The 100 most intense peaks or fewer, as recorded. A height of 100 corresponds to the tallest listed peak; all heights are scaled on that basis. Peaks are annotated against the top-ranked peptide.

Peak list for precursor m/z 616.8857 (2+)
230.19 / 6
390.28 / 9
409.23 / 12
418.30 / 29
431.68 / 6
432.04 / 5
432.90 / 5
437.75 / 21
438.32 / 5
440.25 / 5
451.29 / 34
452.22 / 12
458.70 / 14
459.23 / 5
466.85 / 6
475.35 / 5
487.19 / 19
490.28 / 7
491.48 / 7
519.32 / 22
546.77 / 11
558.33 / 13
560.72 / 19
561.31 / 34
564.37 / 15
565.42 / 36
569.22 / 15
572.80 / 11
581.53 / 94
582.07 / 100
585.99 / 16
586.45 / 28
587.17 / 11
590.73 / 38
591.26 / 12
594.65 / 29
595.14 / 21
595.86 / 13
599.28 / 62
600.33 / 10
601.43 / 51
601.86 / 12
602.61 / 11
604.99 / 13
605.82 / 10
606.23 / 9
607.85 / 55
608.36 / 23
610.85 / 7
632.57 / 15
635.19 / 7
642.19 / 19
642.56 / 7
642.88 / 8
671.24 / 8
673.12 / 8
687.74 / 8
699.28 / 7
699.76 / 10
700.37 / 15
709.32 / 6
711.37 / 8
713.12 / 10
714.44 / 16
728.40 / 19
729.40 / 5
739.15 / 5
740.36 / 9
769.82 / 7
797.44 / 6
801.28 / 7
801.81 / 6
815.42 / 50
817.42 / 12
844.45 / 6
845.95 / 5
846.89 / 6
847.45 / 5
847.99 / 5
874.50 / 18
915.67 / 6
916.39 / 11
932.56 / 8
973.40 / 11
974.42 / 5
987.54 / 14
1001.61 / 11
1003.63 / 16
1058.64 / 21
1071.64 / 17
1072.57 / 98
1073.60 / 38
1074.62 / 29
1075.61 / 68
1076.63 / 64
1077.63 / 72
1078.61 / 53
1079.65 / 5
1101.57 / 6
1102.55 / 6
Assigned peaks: a1 (390.28) | b1 (418.30) | b2 (519.32) | y6 (601.43) | precursor-H2O^2+ (607.85) | b3 (632.57) | y7 (714.44) | y8-H2O (797.44) | y8 (815.42) | b5 (817.42) | b6 (874.50) | b7 (987.54) | b8 (1058.64)
Candidate: (+304.21)-LTLGQGLAR - fairly confident, 90%
Modified residues: a TMTpro tag on the N-terminus
Precursor mass error: -0.4 ppm
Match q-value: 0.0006
Source protein: Putative serine/threonine protein kinase (KY5_3665, A0A291QB31)
Species: Streptomyces formicae

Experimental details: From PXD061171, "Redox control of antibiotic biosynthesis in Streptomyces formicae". Species: Streptomyces formicae. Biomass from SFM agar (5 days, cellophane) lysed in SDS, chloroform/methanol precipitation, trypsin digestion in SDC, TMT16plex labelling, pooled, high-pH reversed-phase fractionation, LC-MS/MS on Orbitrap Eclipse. For digestion, trypsin was used. The peptide ions were fragmented by CID; the mass spectrometer was Orbitrap Eclipse. Low-resolution MS/MS; allow 0.5 m/z on fragment masses.